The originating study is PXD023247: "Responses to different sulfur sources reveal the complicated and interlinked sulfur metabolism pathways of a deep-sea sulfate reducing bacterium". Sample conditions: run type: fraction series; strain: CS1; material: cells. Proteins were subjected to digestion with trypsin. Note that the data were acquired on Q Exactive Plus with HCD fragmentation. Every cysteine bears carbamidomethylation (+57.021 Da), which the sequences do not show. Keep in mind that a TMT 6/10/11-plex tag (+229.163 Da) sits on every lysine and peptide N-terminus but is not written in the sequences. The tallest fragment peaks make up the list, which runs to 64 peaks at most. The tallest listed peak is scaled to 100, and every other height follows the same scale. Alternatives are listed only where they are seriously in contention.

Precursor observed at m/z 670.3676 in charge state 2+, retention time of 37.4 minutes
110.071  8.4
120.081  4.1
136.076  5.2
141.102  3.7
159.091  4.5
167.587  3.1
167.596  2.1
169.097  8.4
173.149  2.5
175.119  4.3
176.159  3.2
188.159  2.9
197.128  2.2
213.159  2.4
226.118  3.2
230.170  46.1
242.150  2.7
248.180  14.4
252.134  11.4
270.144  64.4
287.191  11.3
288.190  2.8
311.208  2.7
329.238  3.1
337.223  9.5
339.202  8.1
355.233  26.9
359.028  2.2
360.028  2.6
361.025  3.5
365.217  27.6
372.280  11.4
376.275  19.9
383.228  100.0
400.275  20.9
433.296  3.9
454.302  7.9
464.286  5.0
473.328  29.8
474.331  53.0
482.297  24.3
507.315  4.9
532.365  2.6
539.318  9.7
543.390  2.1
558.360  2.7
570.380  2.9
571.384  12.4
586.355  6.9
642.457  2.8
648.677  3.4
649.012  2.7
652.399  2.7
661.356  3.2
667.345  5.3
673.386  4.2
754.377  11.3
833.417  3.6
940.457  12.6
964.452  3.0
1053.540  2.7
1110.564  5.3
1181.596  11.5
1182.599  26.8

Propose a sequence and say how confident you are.
GIWSCMK - 99%

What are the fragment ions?
376.275: y1; 507.315: y2; 667.345: y3; 754.377: y4; 940.457: y5; 1053.540: y6; 287.191: b1; 400.275: b2; 586.355: b3; 673.386: b4; 833.417: b5; 964.452: b6; 372.280: a2; 558.360: a3; 661.356: parent-H2O(2+); 159.091: imm. W; 230.170: tag ion

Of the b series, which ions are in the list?
b1, b2, b3, b4, b5 and b6.

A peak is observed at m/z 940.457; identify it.
The annotation at m/z 940.457 is y5, which stands for the last 5 residues (WSCMK), charge 1+.

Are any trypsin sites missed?
No, none.